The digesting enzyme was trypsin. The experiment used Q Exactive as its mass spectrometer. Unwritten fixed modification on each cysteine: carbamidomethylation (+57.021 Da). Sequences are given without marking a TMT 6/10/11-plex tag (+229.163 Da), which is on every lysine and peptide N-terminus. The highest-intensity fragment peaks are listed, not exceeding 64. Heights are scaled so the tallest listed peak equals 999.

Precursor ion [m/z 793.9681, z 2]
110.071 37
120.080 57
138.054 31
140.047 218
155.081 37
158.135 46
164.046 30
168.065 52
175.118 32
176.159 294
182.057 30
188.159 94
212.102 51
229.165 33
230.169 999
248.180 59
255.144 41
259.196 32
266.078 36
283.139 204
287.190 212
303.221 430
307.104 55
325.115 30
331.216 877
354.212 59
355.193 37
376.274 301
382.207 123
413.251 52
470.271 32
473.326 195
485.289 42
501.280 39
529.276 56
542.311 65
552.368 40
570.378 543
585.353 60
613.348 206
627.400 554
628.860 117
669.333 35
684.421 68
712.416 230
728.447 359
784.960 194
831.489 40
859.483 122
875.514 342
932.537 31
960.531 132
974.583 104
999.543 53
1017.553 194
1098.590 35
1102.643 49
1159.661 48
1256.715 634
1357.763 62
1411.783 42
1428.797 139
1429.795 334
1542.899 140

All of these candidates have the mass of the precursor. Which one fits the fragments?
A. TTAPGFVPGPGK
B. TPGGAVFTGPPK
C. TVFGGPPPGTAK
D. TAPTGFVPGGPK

The answer is TPGGAVFTGPPK, option B. The b and y ions that match come to 5 for A, 19 for B, 4 for C and 6 for D.

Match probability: 99%
Matched peaks: 120.080 (imm. F), 155.081 (internal PG), 212.102 (internal PGG), 230.169 (cleaved tag), 283.139 (internal PGGA), 303.221 (a1), 331.216 (b1), 376.274 (y1), 382.207 (internal PGGAV), 473.326 (y2), 485.289 (b3), 529.276 (internal PGGAVF), 542.311 (b4), 552.368 (y3-H2O), 570.378 (y3), 585.353 (a5), 613.348 (b5), 627.400 (y4), 628.860 (y11^2), 684.421 (a6), 712.416 (b6), 728.447 (y5), 784.960 (parent-H2O^2), 831.489 (a7), 859.483 (b7), 875.514 (y6), 932.537 (a8), 960.531 (b8), 974.583 (y7), 999.543 (b9-H2O), 1017.553 (b9), 1102.643 (y9), 1159.661 (y10), 1256.715 (y11)